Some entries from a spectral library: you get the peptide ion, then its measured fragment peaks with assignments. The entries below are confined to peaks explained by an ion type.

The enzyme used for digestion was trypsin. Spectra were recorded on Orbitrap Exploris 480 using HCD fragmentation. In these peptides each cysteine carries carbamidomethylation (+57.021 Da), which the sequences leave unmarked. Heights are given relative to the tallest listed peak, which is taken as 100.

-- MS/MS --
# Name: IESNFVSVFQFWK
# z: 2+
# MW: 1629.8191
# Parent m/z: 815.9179
m/z|rel_int|assignment
120.081|98.4|F immonium
129.102|39.6|y1-H2O
130.087|19.5|y1-NH3
147.113|44.0|y1
159.092|22.6|W immonium
202.082|49.6|int(SN)
215.139|100.0|a2
243.134|74.8|b2
262.121|11.5|int(NF)
276.135|28.6|int(FQ)
312.155|13.0|b3-H2O
316.167|16.2|y2-NH3
330.166|42.5|b3
333.193|43.6|y2
349.153|27.1|int(SNF)
423.200|13.6|int(FQF)
478.197|14.9|int(ESNF)
480.260|39.2|y3
608.322|18.9|y4
755.389|39.1|y5
854.456|15.7|y6
941.489|76.8|y7
1187.631|19.1|y9
1388.705|15.3|y11
1389.715|16.3|y11 isotope
Assignment confidence: very high, 99%

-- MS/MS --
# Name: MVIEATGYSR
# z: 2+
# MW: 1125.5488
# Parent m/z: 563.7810
m/z|rel_int|assignment
136.076|29.4|Y immonium
173.093|1.5|int(AT)
175.119|11.2|y1
185.166|5.3|int(VI-CO)
203.121|100.0|a2
213.161|3.1|int(VI)
215.139|11.6|int(IE-CO)
231.116|51.9|b2
243.134|14.1|int(IE)
245.126|2.9|y2-NH3
314.171|4.4|int(IEA)
344.202|4.8|b3
465.207|2.2|y4-NH3
473.243|2.3|b4
482.235|13.9|y4
583.282|25.6|y5
636.303|3.7|y6-H2O
637.290|1.8|y6-NH3
654.320|57.1|y6
765.356|9.0|y7-H2O
783.363|65.2|y7
896.446|77.1|y8
Assignment confidence: very high, 99%